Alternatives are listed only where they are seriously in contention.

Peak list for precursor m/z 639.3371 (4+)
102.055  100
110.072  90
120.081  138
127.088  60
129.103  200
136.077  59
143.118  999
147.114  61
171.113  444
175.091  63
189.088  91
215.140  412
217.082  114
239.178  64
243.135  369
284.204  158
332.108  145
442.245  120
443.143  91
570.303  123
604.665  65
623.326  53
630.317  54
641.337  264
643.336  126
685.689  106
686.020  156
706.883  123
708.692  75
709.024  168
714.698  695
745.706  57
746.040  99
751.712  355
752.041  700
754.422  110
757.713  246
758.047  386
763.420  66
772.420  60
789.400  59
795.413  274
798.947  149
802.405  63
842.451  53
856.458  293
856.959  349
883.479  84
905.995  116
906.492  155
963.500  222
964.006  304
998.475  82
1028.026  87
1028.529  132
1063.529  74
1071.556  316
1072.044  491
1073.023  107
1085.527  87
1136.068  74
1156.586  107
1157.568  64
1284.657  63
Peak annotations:
* 147.114 = y1
* 442.245 = y4
* 570.303 = y5
* 641.337 = y6
* 754.422 = y7
* 883.479 = y8
* 998.475 = y9
* 1085.527 = y10
* 1156.586 = y11
* 1284.657 = y12
* 706.883 = y13++
* 763.420 = y14++
* 798.947 = y15++
* 856.458 = y16++
* 905.995 = y17++
* 963.500 = y18++
* 1028.026 = y19++
* 685.689 = y19+++
* 1071.556 = y20++
* 714.698 = y20+++
* 795.413 = y22+++
* 171.113 = b2
* 284.204 = b3
* 1136.068 = b22++
* 757.713 = b22+++
* 129.103 = y1-H2O
* 623.326 = y6-H2O
* 143.118 = a2
* 189.088 = int(ES-CO)
* 215.140 = int(LE-CO)
* 217.082 = int(ES)
* 243.135 = int(LE)
* 332.108 = int(SED)
* 102.055 = Imm-E
* 110.072 = Imm-H
* 686.020 = y19+++ 13C
* 758.047 = b22+++ 13C
* 856.959 = y16++ 13C
* 906.492 = y17++ 13C
* 964.006 = y18++ 13C
* 1028.529 = y19++ 13C
Proposed peptide: GLLESEDVDAIKKASDELAQASHK, probability 0.99
Molecular formula: C108H180N30O41; Monoisotopic mass: 2553.2922 Da; Share of listed intensity explained: 73%; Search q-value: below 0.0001; Protein: Chaperone protein DnaK (dnaK, Q72DW8); Protein's organism: Nitratidesulfovibrio vulgaris

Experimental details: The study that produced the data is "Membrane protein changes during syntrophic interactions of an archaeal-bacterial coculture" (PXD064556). The study's record names Nitratidesulfovibrio vulgaris str. Hildenborough and Methanococcus maripaludis S2. Digestion: trypsin. Instrument: Orbitrap Exploris 480, HCD.